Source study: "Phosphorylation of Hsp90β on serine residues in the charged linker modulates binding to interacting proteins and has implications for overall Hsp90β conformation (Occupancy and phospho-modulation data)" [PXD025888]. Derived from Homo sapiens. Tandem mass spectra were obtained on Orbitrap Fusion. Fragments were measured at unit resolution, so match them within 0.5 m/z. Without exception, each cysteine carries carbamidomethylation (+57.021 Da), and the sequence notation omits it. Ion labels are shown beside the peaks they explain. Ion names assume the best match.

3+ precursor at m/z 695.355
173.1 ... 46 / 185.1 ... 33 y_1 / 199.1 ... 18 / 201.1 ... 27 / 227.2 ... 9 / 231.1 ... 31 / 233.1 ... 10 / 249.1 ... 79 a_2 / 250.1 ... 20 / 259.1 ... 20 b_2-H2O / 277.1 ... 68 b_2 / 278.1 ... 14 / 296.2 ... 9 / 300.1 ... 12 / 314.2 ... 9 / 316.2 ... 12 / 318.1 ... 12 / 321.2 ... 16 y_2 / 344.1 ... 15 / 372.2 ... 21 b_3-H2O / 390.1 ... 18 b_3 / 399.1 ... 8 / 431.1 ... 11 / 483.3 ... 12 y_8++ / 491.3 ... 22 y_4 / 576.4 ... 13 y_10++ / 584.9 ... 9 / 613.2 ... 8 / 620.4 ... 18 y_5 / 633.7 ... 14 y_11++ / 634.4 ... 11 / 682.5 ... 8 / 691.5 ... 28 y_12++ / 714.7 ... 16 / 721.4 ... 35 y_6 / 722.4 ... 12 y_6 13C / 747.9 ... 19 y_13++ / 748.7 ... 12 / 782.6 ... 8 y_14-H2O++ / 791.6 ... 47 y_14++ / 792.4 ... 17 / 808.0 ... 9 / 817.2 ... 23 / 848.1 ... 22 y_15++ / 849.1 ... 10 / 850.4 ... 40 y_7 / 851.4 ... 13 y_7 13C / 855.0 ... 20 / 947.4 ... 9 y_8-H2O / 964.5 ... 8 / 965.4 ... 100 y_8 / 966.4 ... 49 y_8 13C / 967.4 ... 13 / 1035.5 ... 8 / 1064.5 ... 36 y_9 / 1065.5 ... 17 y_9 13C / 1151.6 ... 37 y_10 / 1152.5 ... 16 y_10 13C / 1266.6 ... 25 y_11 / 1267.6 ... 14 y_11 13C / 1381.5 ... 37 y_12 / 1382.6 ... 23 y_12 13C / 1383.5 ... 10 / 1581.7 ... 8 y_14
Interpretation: EFLLSLDDSVDETEAVK(+8.01)R(+10.01)
Confidence in the match: high, 99%
Modifications: a heavy SILAC label on K17 and a heavy SILAC label on R18 | Chemical formula: C77[13C]12H144N16[15N]6O34 | Calculated monoisotopic mass: 2083.0440 Da | Protein: Serrate RNA effector molecule homolog (SRRT, Q9BXP5) | Position in protein: 154-171 | Organism: Homo sapiens | Residues the ladder does not order: E1-F2, A15-V16